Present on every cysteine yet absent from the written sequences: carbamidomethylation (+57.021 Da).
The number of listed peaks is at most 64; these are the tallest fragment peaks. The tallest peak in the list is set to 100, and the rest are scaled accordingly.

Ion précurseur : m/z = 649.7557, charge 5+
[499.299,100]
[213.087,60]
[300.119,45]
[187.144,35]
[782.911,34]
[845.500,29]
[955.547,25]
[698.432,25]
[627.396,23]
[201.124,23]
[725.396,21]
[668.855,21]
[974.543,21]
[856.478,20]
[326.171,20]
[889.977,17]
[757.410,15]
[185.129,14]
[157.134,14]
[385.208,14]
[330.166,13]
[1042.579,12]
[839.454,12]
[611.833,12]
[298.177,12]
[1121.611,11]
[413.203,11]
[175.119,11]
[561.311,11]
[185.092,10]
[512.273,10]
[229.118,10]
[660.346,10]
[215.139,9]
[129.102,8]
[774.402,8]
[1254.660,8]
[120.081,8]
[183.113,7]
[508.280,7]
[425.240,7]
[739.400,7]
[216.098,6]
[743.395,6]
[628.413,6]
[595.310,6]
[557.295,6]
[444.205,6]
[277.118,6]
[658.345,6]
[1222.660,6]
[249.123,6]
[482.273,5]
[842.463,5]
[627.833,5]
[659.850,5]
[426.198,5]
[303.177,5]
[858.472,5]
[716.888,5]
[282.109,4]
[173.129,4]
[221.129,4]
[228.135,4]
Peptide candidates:
1) IAEDKTVVVSPDIVTIDLNTFEFAKPVQR, probability 0.99
Modified residues: none
Molecular formula: C147H238N36O46
Intensity explained: 90%
Source protein: Polypeptide N-acetylgalactosaminyltransferase 6 (GALNT6, Q8NCL4)
Species: Homo sapiens
Fragment assignments: 499.30 = y4, 213.09 = internal PD, 300.12 = internal SPD, 187.14 = internal TI-CO, 782.91 = y13++, 845.50 = y7, 955.55 = b9, 698.43 = y6, 627.40 = y5, 201.12 = internal TV, 725.40 = y12++, 668.86 = y11++, 974.54 = y8, 856.48 = b8, 326.17 = internal PDI, 889.98 = y15++, 757.41 = b7, 185.13 = b2, 157.13 = a2, 330.17 = internal TID, 1042.58 = b10, 839.45 = y14++, 611.83 = y10++, 1121.61 = y9, 413.20 = internal SPDI, 175.12 = y1, 561.31 = y9++, 185.09 = internal SP, 229.12 = internal DI, 660.35 = y11-NH3++, 215.14 = internal TI, 774.40 = y13-NH3++, 1254.66 = b12, 120.08 = imm. F, 183.11 = internal TV-H2O, 425.24 = internal PDIV, 739.40 = b7-H2O, 216.10 = internal NT, 557.30 = b5, 277.12 = internal FE, 658.35 = b6, 1222.66 = y10, 249.12 = internal TF, 482.27 = y4-NH3, 627.83 = b12++, 659.85 = y11-H2O++, 303.18 = y2, 716.89 = y12-NH3++, 282.11 = internal SPD-H2O, 173.13 = internal TV-CO, 221.13 = internal TF-CO, 228.14 = internal LN

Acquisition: Taxonomy: Homo sapiens. The proteins had been digested by trypsin. Ions fragmented via HCD.